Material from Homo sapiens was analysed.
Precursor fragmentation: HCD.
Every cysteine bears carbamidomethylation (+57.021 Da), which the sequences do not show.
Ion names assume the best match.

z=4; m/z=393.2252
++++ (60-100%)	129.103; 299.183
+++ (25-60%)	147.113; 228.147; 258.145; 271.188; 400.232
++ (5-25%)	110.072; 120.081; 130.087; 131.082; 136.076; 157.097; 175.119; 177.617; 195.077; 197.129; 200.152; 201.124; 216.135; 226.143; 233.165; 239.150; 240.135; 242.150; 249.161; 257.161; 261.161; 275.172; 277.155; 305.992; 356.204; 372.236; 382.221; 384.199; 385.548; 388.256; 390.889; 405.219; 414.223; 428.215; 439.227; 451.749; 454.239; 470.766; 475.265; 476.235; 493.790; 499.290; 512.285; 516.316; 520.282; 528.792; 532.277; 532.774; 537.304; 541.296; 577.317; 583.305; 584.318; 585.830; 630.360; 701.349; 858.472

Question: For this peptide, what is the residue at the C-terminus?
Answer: K (lysine).

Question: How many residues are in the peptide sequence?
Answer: Peptide length = 14 residues.

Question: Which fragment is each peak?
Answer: 147.113 (y1), 275.172 (y2), 388.256 (y3), 516.316 (y4), 630.360 (y5), 858.472 (y7), 493.790 (y8(2+)), 537.304 (y9(2+)), 585.830 (y10(2+)), 390.889 (y10(3+)), 228.147 (b2), 299.183 (b3), 400.232 (b4), 584.318 (b6), 414.223 (b8(2+)), 470.766 (b9(2+)), 475.265 (b13(3+)), 129.103 (y1-H2O), 130.087 (y1-NH3), 257.161 (y2-H2O), 258.145 (y2-NH3), 499.290 (y4-NH3), 528.792 (y9-NH3(2+)), 577.317 (y10-NH3(2+)), 382.221 (b4-H2O), 405.219 (b8-H2O(2+)), 583.305 (b11-NH3(2+)), 200.152 (a2), 271.188 (a3), 372.236 (a4), 216.135 (SK internal), 242.150 (QL internal), 428.215 (PSKD internal), 541.296 (PSKDI internal)

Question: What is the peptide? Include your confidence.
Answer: RAATPSKDINQLQK
Conf.: 0.99

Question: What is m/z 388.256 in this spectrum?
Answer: m/z 388.256 is labelled y3, which refers to the last 3 residues (LQK), charge 1+.

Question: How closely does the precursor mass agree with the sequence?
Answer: Calculation gives m/z 393.2231, hence an error of +5.2 ppm.

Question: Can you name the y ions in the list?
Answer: y1, y2, y3, y4, y5, y7, y8, y9 and y10.

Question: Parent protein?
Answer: Villin-like protein (VILL, O15195), residues 235 to 248.